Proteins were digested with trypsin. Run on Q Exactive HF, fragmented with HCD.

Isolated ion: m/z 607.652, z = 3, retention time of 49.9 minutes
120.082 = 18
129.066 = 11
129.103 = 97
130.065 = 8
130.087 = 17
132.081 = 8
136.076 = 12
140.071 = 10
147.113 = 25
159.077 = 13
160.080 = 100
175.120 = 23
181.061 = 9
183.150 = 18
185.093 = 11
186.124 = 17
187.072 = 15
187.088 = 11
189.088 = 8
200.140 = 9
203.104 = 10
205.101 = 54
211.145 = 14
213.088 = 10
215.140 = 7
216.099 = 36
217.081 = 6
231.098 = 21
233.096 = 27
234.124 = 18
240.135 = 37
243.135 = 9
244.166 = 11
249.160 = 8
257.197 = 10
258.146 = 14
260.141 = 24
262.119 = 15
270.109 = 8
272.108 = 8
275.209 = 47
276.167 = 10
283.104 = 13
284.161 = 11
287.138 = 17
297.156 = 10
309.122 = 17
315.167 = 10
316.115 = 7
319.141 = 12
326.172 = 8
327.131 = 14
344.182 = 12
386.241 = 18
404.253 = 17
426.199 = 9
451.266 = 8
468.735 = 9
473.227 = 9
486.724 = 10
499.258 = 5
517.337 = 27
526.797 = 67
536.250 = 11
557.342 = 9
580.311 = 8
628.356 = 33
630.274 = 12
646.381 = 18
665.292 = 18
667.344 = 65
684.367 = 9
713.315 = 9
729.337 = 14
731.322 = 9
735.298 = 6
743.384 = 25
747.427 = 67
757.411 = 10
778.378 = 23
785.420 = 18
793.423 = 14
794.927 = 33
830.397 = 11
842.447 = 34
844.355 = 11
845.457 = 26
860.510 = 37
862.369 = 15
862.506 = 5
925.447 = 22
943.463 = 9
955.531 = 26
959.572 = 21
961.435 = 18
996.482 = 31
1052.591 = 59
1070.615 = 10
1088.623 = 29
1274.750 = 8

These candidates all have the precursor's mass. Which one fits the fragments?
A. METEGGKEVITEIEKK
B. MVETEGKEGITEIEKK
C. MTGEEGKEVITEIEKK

Option C, MTGEEGKEVITEIEKK. Matched b and y ions: 12 for A, 9 for B and 14 for C.

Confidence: 0.99
Labelled peaks:
147.113	y1
275.209	y2
404.253	y3
517.337	y4
646.381	y5
747.427	y6
860.510	y7
959.572	y8
1088.623	y9
794.927	y14(2+)
845.457	y15(2+)
233.096	b2
862.369	b8
961.435	b9
129.103	y1-18
130.087	y1-17
257.197	y2-18
386.241	y3-18
1070.615	y9-18
757.411	y13-18(2+)
272.108	b3-18
844.355	b8-18
205.101	a2
297.156	internal EGK-18
315.167	internal EGK
316.115	internal GEE
326.172	internal ITE-18
344.182	internal ITE
473.227	internal TEIE